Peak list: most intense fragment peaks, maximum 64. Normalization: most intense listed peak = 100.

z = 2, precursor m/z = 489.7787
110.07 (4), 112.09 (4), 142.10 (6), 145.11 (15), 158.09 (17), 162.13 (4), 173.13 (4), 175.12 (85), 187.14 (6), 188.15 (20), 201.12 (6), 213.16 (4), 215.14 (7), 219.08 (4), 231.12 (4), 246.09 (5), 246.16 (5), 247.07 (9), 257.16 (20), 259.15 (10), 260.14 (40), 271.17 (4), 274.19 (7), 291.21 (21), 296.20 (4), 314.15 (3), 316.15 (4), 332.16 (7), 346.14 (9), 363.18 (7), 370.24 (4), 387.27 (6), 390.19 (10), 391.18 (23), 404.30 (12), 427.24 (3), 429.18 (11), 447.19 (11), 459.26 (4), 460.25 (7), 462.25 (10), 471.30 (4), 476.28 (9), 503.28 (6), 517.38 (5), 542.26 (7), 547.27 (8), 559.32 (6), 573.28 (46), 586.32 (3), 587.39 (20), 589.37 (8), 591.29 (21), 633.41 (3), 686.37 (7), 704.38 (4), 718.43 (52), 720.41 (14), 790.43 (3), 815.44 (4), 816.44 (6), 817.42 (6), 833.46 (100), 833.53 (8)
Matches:
1. [iTRAQ4plex]-NMITSLR, probability 0.99
Monoisotopic mass: 977.5450 Da
Precursor mass error: -2.2 ppm
Bond coverage: 4 of 6
Protein: Dynein axonemal heavy chain 17 (Dnah17, Q69Z23)
Location: 1335-1341
Order not shown by the fragments: T4-L6
Labelled peaks: 175.12 y1; 158.09 y1-NH3; 145.11 cleaved tag; 720.41 y6; 259.15 b1; 390.19 b2; 476.28 y4; 589.37 y5; 503.28 b3; 271.17 y2-NH3; 112.09 imm(R-NH3); 459.26 y4-NH3; 586.32 b4-H2O

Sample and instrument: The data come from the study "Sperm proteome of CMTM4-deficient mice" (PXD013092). Biological source: Mus musculus. Experimental condition: material: sperm; itraq mix: Cmtm4 knockout and wild type. Digest: trypsin. Run on Q Exactive.